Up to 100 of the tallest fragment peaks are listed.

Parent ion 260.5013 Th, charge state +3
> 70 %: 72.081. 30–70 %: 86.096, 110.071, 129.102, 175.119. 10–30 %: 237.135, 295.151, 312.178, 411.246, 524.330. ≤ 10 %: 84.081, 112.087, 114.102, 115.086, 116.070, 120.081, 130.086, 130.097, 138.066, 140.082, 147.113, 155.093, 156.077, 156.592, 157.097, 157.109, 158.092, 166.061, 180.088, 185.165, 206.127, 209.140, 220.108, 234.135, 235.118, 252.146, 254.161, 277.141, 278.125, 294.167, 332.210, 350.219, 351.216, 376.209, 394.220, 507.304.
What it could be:
* VGVIVHR, 99%
Modifications: none
Theoretical neutral mass: 778.4814 Da
Precursor mass error: +0.9 ppm
Matched intensity: 83%
Bonds covered: 5 of 6
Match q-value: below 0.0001
From protein: Ribosomal protein RPS4 (RPS4, A0A125YYJ1)
Protein positions: 241-247
Taxon: Toxoplasma gondii
Neutral mass: 778.482 Da
Order taken from the database: V1-G2
Matched peaks:
- Imm-V, 72.081
- Imm-L/I, 86.096
- Imm-H, 110.071
- Imm-R-NH3, 112.087
- a2, 129.102
- y2 2+, 156.592
- b2, 157.097
- y1-H2O, 157.109
- y1-NH3, 158.092
- y1, 175.119
- y3 2+, 206.127
- internal VH-CO, 209.140
- internal VH, 237.135
- y2-H2O, 294.167
- y2-NH3, 295.151
- y2, 312.178
- internal IVH, 350.219
- y3-NH3, 394.220
- y3, 411.246
- y4-NH3, 507.304
- y4, 524.330

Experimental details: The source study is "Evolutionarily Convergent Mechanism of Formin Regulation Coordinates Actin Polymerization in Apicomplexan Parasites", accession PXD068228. The sample analysed here came from Toxoplasma gondii ME49. Experimental condition: strain: ME49; extract: in-gel tryptic digest. Peptides were produced with trypsin as the protease. MS instrument: Orbitrap Eclipse.